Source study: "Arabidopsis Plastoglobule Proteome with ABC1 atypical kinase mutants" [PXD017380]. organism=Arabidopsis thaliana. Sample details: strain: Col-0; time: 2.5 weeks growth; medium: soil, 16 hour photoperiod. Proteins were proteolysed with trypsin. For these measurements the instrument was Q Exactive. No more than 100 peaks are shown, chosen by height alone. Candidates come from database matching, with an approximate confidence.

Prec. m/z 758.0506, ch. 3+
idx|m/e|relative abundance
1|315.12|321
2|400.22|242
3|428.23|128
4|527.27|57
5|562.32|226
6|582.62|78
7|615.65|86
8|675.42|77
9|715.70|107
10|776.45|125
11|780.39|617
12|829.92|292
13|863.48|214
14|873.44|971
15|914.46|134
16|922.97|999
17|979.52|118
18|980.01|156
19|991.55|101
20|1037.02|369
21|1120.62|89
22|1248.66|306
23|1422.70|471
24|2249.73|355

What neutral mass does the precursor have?
2271.130 Da, from (m/z − 1.00728) × 3.

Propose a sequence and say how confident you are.
AGADIVSVHC[+71.0371]EQQSTIHLHR
Match probability: 0.90
Competing matches: nothing close

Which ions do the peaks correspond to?
y4: 562.32
y5: 675.42
y6: 776.45
y7: 863.48
y8: 991.55
y10: 1248.66
y11: 1422.70
y12++: 780.39
y13++: 829.92
y14++: 873.44
y15++: 922.97
y16++: 979.52
y17++: 1037.02
b4: 315.12
y15-NH3++: 914.46

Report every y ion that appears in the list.
y4, y5, y6, y7, y8, y10, y11, y12, y13, y14, y15, y16 and y17.

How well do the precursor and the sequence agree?
A theoretical m/z of 758.0466 puts the error at +5.3 ppm.